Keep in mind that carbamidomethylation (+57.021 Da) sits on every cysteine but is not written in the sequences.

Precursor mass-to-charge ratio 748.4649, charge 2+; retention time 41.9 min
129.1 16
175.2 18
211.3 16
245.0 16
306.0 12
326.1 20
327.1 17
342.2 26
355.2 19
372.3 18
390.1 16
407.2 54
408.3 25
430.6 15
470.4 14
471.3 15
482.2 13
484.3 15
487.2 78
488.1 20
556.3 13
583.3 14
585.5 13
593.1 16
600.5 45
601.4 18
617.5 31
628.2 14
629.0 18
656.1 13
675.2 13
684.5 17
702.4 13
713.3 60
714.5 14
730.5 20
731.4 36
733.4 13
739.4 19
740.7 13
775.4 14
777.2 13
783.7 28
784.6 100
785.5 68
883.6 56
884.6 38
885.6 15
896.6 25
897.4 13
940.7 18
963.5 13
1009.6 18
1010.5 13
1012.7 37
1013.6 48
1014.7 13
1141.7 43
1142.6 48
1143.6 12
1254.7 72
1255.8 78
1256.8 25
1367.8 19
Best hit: KILEEVAIIPSKR - 99%
Chemical formula: C68H122N18O19
Calculated monoisotopic mass: 1494.9134 Da
Error: +1.3 ppm
Bonds covered: 9 of 12
Neutral mass: 1494.915 Da
Peaks accounted for:
129.1 16 unassigned
175.2 18 y1
211.3 16 unassigned
245.0 16 unassigned
306.0 12 unassigned
326.1 20 unassigned
327.1 17 unassigned
342.2 26 unassigned
355.2 19 b3
372.3 18 y3-H2O
390.1 16 unassigned
407.2 54 unassigned
408.3 25 unassigned
430.6 15 unassigned
470.4 14 y4-NH3
471.3 15 unassigned
482.2 13 unassigned
484.3 15 b4
487.2 78 y4
488.1 20 y4 iso1
556.3 13 unassigned
583.3 14 unassigned
585.5 13 unassigned
593.1 16 unassigned
600.5 45 y5
601.4 18 y5 iso1
617.5 31 unassigned
628.2 14 y11++
629.0 18 unassigned
656.1 13 unassigned
675.2 13 unassigned
684.5 17 y12++ or a6
702.4 13 unassigned
713.3 60 unassigned
714.5 14 unassigned
730.5 20 unassigned
731.4 36 unassigned
733.4 13 unassigned
739.4 19 precursor-H2O++
740.7 13 unassigned
775.4 14 unassigned
777.2 13 unassigned
783.7 28 unassigned
784.6 100 y7
785.5 68 unassigned
883.6 56 y8
884.6 38 y8 iso1
885.6 15 unassigned
896.6 25 b8
897.4 13 b8 iso1
940.7 18 unassigned
963.5 13 unassigned
1009.6 18 b9
1010.5 13 b9 iso1
1012.7 37 y9
1013.6 48 unassigned
1014.7 13 unassigned
1141.7 43 y10
1142.6 48 unassigned
1143.6 12 unassigned
1254.7 72 y11
1255.8 78 unassigned
1256.8 25 unassigned
1367.8 19 y12

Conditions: The biological material was derived from Arabidopsis thaliana. Sample details: treatment: CLE45 peptide; material: roots; dose: 20 nM; time: 3 h treatment; extract: anti-GFP immunoprecipitate, gel lane 15-250 kDa. The digest was prepared with trypsin. Instrument used: Orbitrap Fusion. The fragment scans are low resolution (about ±0.5 m/z).